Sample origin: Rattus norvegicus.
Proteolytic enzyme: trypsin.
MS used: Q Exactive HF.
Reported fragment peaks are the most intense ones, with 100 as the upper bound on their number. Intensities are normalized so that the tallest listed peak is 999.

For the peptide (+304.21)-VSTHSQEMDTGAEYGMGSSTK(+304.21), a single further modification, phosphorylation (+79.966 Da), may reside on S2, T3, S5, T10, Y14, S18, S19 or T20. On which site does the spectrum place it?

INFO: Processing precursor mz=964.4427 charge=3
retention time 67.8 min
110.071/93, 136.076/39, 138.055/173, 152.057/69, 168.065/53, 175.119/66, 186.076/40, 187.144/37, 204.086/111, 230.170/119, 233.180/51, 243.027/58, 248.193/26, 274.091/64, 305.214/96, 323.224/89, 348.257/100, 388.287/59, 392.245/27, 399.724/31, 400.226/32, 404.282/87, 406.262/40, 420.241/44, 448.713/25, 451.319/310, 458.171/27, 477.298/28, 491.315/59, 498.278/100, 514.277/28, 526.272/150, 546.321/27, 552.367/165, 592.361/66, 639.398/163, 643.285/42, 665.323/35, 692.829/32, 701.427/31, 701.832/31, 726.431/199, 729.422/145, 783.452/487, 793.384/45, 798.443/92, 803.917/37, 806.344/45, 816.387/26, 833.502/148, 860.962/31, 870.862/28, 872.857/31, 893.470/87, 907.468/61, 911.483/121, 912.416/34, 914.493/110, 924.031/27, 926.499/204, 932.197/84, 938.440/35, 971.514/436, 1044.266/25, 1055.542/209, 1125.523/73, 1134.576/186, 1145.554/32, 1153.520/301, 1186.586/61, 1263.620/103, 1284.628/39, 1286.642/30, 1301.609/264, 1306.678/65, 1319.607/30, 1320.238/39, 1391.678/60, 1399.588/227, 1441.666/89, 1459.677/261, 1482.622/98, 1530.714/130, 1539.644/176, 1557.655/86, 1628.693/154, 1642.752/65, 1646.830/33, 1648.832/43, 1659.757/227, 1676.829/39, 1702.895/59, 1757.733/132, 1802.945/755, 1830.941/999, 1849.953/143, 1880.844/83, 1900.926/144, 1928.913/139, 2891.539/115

The modification lies on S5, hence (+304.21)-VSTHS(+79.97)QEMDTGAEYGMGSSTK(+304.21). The signal assigned to b3 at 592.361 and b4 at 729.422 is compatible with S5 and not with T3. The fragment evidence, b2 at 491.315, b3 at 592.361 and b4 at 729.422, agrees with S5 but not with S2. There is a fit between b5++ at 448.713, b7 at 1153.520 and b9 at 1399.588 and S5, and none between b5++ at 448.713, b7 at 1153.520 and b9 at 1399.588 and T10.

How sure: 99%
Peak identities: 110.071 immonium H | 136.076 immonium Y | 305.214 cleaved tag | 399.724 b5-H3PO4++ | 400.226 b5-H3PO4++ isotope | 404.282 b1 | 448.713 b5++ | 451.319 y1 | 491.315 b2 | 552.367 y2 | 592.361 b3 | 639.398 y3 | 701.427 a4 | 701.832 b10-H3PO4++ | 726.431 y4 | 729.422 b4 | 783.452 y5 | 798.443 b5-H3PO4 | 806.344 b12-NH3++ | 870.862 b13-NH3++ | 914.493 y6 | 926.499 b6-H3PO4 | 971.514 y7 | 1055.542 b7-H3PO4 | 1125.523 a7 | 1134.576 y8 | 1153.520 b7 | 1186.586 b8-H3PO4 | 1263.620 y9 | 1301.609 b9-H3PO4 | 1391.678 y11 | 1399.588 b9 | 1459.677 b11-H3PO4 | 1482.622 b10-H2O | 1530.714 b12-H3PO4 | 1539.644 b11-H2O | 1557.655 b11 | 1628.693 b12 | 1659.757 b13-H3PO4 | 1757.733 b13